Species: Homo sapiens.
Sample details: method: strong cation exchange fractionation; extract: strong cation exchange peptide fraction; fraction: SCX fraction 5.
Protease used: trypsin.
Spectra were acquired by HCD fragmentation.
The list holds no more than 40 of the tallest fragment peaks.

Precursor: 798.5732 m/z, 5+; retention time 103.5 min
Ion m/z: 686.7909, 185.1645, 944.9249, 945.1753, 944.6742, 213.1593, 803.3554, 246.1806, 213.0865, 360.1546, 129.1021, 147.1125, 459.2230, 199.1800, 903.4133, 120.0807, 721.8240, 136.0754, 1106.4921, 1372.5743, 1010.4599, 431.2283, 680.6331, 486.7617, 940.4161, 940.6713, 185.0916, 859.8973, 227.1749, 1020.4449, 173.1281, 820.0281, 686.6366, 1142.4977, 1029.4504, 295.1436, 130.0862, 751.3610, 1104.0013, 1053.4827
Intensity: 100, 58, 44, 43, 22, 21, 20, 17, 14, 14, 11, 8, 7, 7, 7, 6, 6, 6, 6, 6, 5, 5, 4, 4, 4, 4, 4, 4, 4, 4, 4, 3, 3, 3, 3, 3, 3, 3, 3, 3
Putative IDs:
- VIPDFVC[+57.0215]QGGDITKHDGTGGQSIYGDKFEDENFDVK with an M+1 precursor [0.90]
Mods: carbamidomethylation on C7
Source protein: E3 SUMO-protein ligase RanBP2 (RANBP2, P49792)
Residues: 3116-3151
Peaks accounted for:
- 147.1125: y1
- 246.1806: y2
- 751.3610: y6
- 1142.4977: y9
- 721.8240: y12^2
- 803.3554: y13^2
- 859.8973: y14^2
- 903.4133: y15^2
- 820.0281: y22^3
- 1010.4599: y28^3
- 1106.4921: y30^3
- 213.1593: b2
- 129.1021: y1-H2O
- 130.0862: y1-NH3
- 185.1645: a2
- 360.1546: int(PDF)
- 459.2230: int(PDFV)
- 120.0807: Imm-F
- 136.0754: Imm-Y